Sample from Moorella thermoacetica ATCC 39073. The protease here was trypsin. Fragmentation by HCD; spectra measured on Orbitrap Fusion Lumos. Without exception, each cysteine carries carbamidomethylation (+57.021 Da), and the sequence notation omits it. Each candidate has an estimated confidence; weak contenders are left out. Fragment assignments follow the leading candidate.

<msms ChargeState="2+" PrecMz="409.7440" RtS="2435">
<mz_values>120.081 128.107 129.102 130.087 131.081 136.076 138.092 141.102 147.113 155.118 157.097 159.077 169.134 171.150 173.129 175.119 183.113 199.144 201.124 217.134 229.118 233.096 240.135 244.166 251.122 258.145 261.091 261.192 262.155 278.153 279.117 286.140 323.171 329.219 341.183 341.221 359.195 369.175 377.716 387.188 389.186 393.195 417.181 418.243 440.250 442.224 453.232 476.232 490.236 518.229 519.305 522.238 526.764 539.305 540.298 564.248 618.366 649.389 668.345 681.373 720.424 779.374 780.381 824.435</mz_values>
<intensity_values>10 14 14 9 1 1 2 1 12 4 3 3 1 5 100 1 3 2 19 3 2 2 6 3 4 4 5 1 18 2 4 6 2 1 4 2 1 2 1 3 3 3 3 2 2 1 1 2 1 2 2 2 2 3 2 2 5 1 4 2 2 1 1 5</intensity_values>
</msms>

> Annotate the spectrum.
m/z 129.102: y1-H2O
m/z 130.087: y1-NH3
m/z 147.113: y1
m/z 173.129: a2
m/z 183.113: b2-H2O
m/z 201.124: b2
m/z 278.153: y2
m/z 341.221: int. VLQ
m/z 389.186: y3-NH3
m/z 618.366: y5

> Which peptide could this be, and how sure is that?
SLVLQMK [very likely]

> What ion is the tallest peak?
Ion a2 is the peak at m/z 173.129: the first 2 residues (SL), charge 1+, minus CO.

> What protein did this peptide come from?
UDP-N-acetylmuramoylalanine--D-glutamate ligase (murD, Q2RK81), residues 446 to 452; the same sequence is also encoded elsewhere (other genes: 2).